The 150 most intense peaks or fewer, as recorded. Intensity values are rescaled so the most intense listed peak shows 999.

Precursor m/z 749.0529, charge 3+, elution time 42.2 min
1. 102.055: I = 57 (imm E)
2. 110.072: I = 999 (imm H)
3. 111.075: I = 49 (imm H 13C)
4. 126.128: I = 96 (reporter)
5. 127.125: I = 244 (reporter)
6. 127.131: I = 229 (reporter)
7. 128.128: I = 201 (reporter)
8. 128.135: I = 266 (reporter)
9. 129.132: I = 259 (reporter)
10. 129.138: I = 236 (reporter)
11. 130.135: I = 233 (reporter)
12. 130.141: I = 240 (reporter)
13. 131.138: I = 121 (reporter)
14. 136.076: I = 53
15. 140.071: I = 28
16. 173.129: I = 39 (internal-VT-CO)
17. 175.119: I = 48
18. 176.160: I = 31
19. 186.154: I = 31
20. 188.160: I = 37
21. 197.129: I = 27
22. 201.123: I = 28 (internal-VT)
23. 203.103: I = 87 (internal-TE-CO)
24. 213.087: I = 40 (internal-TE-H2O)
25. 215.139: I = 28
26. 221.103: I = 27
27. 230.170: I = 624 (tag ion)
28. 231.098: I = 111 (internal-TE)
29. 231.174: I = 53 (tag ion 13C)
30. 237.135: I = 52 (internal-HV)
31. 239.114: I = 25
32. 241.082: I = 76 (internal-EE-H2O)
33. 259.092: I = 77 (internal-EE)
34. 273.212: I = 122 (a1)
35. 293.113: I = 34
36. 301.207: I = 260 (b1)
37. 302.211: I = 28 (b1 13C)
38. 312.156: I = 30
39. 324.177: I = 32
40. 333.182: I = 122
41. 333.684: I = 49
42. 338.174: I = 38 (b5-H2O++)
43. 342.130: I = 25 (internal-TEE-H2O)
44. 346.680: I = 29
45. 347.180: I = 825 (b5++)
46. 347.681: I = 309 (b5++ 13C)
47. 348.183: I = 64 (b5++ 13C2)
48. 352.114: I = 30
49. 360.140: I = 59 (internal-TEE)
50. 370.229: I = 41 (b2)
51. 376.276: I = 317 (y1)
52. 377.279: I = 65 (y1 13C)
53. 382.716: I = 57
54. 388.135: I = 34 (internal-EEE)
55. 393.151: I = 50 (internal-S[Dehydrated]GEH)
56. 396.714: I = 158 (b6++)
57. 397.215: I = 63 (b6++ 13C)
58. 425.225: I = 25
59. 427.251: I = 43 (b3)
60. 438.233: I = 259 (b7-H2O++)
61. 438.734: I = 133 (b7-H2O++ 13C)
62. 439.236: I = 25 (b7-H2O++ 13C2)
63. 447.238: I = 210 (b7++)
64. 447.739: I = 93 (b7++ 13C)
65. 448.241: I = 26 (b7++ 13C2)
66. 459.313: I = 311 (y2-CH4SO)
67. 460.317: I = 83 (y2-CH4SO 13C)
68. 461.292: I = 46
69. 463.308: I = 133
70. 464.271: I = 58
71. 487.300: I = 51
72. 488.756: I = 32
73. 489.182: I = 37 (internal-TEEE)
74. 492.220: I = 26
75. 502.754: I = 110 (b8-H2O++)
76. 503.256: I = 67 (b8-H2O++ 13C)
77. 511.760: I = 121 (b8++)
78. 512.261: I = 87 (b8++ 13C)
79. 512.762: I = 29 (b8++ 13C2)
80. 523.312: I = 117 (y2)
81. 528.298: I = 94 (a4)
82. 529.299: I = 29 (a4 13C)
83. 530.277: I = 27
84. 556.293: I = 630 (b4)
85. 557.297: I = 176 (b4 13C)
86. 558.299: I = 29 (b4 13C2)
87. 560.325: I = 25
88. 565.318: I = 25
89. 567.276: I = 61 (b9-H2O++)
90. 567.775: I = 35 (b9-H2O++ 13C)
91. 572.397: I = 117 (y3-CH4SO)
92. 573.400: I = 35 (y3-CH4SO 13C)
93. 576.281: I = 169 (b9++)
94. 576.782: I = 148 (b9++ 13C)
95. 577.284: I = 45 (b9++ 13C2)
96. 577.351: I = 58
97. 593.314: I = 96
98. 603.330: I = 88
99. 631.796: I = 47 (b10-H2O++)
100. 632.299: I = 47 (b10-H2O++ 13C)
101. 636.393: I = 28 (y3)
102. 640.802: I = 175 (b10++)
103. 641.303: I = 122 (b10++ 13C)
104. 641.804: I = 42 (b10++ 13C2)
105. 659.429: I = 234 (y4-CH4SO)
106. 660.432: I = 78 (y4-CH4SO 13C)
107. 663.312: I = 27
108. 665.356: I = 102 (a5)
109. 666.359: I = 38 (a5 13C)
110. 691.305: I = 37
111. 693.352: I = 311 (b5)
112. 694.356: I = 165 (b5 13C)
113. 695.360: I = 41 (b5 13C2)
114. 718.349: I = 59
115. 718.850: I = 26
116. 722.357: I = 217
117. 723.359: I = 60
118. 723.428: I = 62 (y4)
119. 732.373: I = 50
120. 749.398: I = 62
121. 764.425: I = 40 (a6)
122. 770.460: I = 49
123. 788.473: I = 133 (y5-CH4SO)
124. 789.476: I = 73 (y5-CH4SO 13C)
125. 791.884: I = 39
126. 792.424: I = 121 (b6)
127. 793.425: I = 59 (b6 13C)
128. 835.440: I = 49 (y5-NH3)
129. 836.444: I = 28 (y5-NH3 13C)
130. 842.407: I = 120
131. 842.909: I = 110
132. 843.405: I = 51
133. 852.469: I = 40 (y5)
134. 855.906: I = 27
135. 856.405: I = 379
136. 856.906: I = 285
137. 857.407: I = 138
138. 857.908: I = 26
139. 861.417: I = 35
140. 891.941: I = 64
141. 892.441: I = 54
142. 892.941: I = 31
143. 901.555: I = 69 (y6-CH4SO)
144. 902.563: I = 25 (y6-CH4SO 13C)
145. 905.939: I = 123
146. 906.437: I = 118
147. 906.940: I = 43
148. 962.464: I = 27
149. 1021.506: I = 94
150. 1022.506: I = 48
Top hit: [TMT6plex]-AS[Dehydrated]GEHVTEEEIESLM[Oxidation]K[TMT6plex] [85%]
Mods: a TMT 6/10/11-plex tag on the N-terminus, dehydration on S2, oxidation on M15 and a TMT 6/10/11-plex tag on K16
Precursor error: +0.9 ppm
Bonds covered: 15 of 15
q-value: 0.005
From protein: Troponin C, skeletal muscle (Tnnc2, P20801)
Location: 122-137
Protein's organism: Mus musculus

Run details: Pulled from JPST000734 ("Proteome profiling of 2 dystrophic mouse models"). Species sampled: Mus musculus. Experimental condition: strain: C57BL/6 background; material: tibialis anterior muscle; health: mixed: healthy and Duchenne muscular dystrophy models; time: 16 weeks of age; multiplexed genotypes: wild type, mdx, mdx52 (3 mice each); fraction: IEF fraction 38. The peptides come from proteins digested with trypsin. MS2 spectra: HCD, acquired on Q Exactive.